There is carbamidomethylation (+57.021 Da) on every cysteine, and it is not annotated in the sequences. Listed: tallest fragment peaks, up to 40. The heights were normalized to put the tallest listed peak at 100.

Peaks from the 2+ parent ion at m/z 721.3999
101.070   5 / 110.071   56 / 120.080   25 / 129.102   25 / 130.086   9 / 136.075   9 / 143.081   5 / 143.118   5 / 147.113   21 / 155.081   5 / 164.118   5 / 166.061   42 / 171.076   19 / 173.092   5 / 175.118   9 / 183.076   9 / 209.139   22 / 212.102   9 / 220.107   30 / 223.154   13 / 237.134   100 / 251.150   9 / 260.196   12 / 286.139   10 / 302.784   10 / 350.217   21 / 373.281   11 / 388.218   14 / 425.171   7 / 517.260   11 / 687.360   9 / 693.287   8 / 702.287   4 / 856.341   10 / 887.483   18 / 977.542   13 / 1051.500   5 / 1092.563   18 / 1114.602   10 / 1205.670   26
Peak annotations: 110.071 = Imm-H; 129.102 = y1-18; 130.086 = y1-17; 147.113 = y1; 209.139 = a2; 223.154 = int(HI-28); 237.134 = b2; 251.150 = int(HI); 260.196 = y2; 350.217 = b3; 373.281 = y3; 977.542 = y9; 1051.500 = b10-18; 1092.563 = y10; 1205.670 = y11
Candidates:
1. VHIN[+0.9840]TTSDSILLK	confident, 98%
Molecular formula: C63H108N16O22
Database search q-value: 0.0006

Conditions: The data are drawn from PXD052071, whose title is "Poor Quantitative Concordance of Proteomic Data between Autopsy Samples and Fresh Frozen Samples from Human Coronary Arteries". The specimen is from Homo sapiens. Sample conditions: material: left anterior descending coronary artery, proximal segment. enzyme=trypsin. Measured on Q Exactive HF (HCD).